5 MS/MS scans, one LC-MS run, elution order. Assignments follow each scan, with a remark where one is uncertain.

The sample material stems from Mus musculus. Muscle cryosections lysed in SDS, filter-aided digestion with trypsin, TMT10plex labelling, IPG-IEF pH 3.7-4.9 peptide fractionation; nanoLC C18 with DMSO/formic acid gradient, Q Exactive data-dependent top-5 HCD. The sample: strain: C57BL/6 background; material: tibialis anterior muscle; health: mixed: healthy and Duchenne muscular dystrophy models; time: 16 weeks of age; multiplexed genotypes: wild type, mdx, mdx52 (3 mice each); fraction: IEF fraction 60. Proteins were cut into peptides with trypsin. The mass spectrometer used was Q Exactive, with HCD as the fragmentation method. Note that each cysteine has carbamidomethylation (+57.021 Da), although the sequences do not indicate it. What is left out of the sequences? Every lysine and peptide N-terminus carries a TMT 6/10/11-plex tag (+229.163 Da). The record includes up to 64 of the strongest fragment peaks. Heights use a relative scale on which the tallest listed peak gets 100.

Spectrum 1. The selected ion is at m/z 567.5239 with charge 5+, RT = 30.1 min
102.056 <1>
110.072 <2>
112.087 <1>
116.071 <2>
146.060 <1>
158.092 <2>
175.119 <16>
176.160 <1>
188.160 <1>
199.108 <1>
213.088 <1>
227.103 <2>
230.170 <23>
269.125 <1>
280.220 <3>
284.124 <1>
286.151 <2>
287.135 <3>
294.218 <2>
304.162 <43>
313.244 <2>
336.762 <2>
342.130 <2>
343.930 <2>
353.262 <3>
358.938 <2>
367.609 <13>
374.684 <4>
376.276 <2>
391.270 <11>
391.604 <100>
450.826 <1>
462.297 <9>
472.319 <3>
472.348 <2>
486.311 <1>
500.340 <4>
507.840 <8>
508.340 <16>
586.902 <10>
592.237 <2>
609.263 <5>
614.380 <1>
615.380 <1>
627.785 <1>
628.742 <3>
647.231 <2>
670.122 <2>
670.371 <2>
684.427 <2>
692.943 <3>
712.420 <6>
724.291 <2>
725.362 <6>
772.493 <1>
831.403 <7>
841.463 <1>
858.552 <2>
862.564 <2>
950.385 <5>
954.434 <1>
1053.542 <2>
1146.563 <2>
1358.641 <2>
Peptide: KIKDPDAAKPEDW(+3.99)DER
Probability: 90%
Mods: oxidation to kynurenine on W13 | Chemical formula: C114[13C]16H209N27[15N]4O38 | Share of listed intensity explained: 72% | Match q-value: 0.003 | Protein match: Calreticulin (Calr, P14211) | Protein's organism: Mus musculus | Order taken from the database: I2-K3, P5-D6, A7-K9, P10-E11, W13-D14
Peak identities:
| m/z | ion |
|---|---|
| 175.12 | y1 |
| 304.16 | y2 |
| 609.26 | y4 |
| 724.29 | y5 |
| 950.39 | y7 |
| 725.36 | y10++ |
| 831.40 | y12++ |
| 294.22 | b1++ |
| 353.26 | b3+++ |
| 586.90 | b4++ |
| 391.60 | b4+++ |
| 692.94 | b6++ |
| 462.30 | b6+++ |
| 628.74 | b9+++ |
| 158.09 | y1-NH3 |
| 286.15 | y2-H2O |
| 287.14 | y2-NH3 |
| 592.24 | y4-NH3 |
| 684.43 | b6-NH3++ |
| 199.11 | int. PE-CO |
| 213.09 | int. DP |
| 227.10 | int. PE |
| 284.12 | int. PDA |
| 342.13 | int. PED |
| 500.34 | int. AAK |
| 647.23 | int. PEDW(+3.99)D |
| 712.42 | int. PDAAK |
| 102.06 | Imm-E |
| 112.09 | Imm-R-NH3 |
| 230.17 | tag ion |

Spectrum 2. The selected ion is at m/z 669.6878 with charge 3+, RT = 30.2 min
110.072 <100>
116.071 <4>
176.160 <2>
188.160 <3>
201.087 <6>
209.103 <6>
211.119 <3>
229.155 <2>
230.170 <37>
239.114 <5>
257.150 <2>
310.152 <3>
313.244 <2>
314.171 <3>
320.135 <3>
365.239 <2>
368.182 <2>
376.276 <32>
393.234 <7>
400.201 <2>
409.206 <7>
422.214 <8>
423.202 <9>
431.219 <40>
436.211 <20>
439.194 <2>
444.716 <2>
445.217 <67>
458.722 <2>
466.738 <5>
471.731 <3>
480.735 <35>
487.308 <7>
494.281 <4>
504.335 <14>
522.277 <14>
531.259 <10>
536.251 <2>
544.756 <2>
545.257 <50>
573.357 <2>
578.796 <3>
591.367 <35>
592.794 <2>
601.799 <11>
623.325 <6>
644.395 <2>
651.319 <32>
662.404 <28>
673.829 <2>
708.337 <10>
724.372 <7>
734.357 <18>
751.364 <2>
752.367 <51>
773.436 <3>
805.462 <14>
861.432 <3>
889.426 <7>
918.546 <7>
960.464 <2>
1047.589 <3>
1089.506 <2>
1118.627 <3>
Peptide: YEETHAELE(+14.02)ASQK
Probability: 90%
Mods: methylation on E9 | Chemical formula: C82[13C]8H141N19[15N]2O30 | Share of listed intensity explained: 84% | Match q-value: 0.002 | Order taken from the database: none
Peak identities:
| m/z | ion |
|---|---|
| 376.28 | y1 |
| 504.34 | y2 |
| 591.37 | y3 |
| 662.40 | y4 |
| 805.46 | y5 |
| 918.55 | y6 |
| 1047.59 | y7 |
| 1118.63 | y8 |
| 393.23 | b1 |
| 522.28 | b2 |
| 651.32 | b3 |
| 752.37 | b4 |
| 889.43 | b5 |
| 445.22 | b5++ |
| 960.46 | b6 |
| 480.74 | b6++ |
| 1089.51 | b7 |
| 545.26 | b7++ |
| 601.80 | b8++ |
| 487.31 | y2-NH3 |
| 573.36 | y3-H2O |
| 644.40 | y4-H2O |
| 734.36 | b4-H2O |
| 436.21 | b5-H2O++ |
| 471.73 | b6-H2O++ |
| 536.25 | b7-H2O++ |
| 592.79 | b8-H2O++ |
| 365.24 | a1 |
| 494.28 | a2 |
| 623.33 | a3 |
| 724.37 | a4 |
| 861.43 | a5 |
| 201.09 | int. AE |
| 209.10 | int. HA |
| 211.12 | int. TH-CO |
| 229.16 | int. LE(+14.02)-CO |
| 239.11 | int. TH |
| 257.15 | int. LE(+14.02) |
| 310.15 | int. THA |
| 314.17 | int. AEL |
| 439.19 | int. ETHA |
| 110.07 | Imm-H |
| 230.17 | tag ion |

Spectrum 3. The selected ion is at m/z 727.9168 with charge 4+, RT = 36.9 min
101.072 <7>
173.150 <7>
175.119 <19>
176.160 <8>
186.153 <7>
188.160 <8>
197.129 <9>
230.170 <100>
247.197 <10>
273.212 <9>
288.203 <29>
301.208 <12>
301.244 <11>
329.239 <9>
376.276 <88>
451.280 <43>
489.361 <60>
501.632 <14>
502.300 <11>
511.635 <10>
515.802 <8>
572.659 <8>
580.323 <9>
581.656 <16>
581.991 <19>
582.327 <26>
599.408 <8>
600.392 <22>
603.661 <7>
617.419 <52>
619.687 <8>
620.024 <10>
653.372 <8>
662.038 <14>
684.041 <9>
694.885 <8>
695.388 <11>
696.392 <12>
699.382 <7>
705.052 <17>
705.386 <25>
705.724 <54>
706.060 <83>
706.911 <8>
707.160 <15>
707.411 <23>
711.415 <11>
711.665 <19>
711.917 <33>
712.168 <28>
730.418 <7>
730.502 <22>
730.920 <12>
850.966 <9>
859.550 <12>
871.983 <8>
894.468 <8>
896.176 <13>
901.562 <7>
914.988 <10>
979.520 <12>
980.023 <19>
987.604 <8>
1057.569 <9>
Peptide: AQKDEEKM(+31.99)EIQEIQLK
Probability: 85%
Lower-ranked matches: something else [15%]
Mods: dioxidation on M8 | Chemical formula: C115[13C]16H222N26[15N]4O40S | Share of listed intensity explained: 40% | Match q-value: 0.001 | Protein match: Tropomyosin alpha-1 chain (Tpm1, P58771) | Protein's organism: Mus musculus | Order taken from the database: Q2-D4, K7-E9
Peak identities:
| m/z | ion |
|---|---|
| 376.28 | y1 |
| 489.36 | y2 |
| 617.42 | y3 |
| 730.50 | y4 |
| 859.55 | y5 |
| 987.60 | y6 |
| 301.21 | b1 |
| 451.28 | b4++ |
| 515.80 | b5++ |
| 580.32 | b6++ |
| 603.66 | b9+++ |
| 684.04 | b11+++ |
| 599.41 | y3-H2O |
| 600.39 | y3-NH3 |
| 273.21 | a1 |
| 101.07 | Imm-Q |
| 230.17 | tag ion |

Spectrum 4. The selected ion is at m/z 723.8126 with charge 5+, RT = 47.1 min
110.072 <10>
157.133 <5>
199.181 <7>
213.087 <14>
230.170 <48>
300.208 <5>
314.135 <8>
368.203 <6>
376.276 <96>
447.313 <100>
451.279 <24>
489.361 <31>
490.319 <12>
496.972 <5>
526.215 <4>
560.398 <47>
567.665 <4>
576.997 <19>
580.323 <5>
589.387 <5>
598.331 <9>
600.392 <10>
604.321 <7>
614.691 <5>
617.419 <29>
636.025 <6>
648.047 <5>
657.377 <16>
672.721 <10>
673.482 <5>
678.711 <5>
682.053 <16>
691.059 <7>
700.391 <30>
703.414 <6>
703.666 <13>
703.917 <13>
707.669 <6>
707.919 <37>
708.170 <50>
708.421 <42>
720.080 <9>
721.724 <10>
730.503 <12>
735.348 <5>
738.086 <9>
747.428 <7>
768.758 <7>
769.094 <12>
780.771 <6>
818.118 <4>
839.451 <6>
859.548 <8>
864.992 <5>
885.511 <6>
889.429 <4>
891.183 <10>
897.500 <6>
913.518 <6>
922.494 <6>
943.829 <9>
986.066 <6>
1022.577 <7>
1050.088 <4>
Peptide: EAW(+3.99)DKDKTQIHIM(+15.99)PDTPDIILAK
Probability: 60%
Lower-ranked matches: EAW(+3.99)DKDKTQIHIMPDTP(+15.99)DIILAK [10%]; EAW(+3.99)DKDKTQIHIMP(+15.99)DTPDIILAK [10%]; something else [20%]
These differ only in where the modification sits.
Protein match: Nebulin (Neb, A0A571BF58) | Protein's organism: Mus musculus
Peak identities, taking the likeliest candidate:
| m/z | ion |
|---|---|
| 376.28 | y1 |
| 447.31 | y2 |
| 560.40 | y3 |
| 673.48 | y4 |
| 735.35 | b4 |
| 604.32 | b6++ |
| 897.50 | b9++ |
| 1022.58 | b11++ |
| 682.05 | b11+++ |
| 768.76 | b13+++ |
| 839.45 | b15+++ |
| 943.83 | b18+++ |
| 314.14 | int. PDT |
| 526.22 | int. PDTPD |
| 110.07 | Imm-H |
| 230.17 | tag ion |
| 769.09 | b13+++ 13C |

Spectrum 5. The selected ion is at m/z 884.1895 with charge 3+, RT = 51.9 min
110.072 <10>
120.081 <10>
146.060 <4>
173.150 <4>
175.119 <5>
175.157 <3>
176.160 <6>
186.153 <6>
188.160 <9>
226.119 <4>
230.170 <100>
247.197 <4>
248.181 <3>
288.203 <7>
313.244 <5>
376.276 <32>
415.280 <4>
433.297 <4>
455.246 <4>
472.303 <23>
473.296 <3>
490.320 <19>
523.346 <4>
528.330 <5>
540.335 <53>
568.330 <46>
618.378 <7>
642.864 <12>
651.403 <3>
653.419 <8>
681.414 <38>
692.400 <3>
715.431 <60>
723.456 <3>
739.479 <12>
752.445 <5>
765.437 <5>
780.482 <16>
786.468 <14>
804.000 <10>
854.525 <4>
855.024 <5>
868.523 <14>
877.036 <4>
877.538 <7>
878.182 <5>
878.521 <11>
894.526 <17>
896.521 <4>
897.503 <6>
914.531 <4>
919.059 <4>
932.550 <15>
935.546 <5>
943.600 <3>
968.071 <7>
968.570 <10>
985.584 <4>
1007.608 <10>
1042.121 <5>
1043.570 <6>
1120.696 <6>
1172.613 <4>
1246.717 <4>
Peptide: D(-18.01)QLIVDLLKEEQAPQNK
Probability: 90%
Mods: dehydration on D1 | Chemical formula: C110[13C]12H203N26[15N]3O35 | Share of listed intensity explained: 62% | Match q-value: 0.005 | Protein match: L-lactate dehydrogenase (Ldha, Q3THB4) | Protein's organism: Mus musculus | Order taken from the database: D1-Q2
Peak identities:
| m/z | ion |
|---|---|
| 376.28 | y1 |
| 490.32 | y2 |
| 618.38 | y3 |
| 715.43 | y4 |
| 786.47 | y5 |
| 914.53 | y6 |
| 1043.57 | y7 |
| 1172.61 | y8 |
| 765.44 | y9++ |
| 878.52 | y11++ |
| 1042.12 | y14++ |
| 455.25 | b2 |
| 568.33 | b3 |
| 681.41 | b4 |
| 780.48 | b5 |
| 968.57 | b13++ |
| 473.30 | y2-NH3 |
| 897.50 | y6-NH3 |
| 540.34 | a3 |
| 653.42 | a4 |
| 878.18 | p-H2O+++ |
| 226.12 | int. PQ |
| 230.17 | tag ion |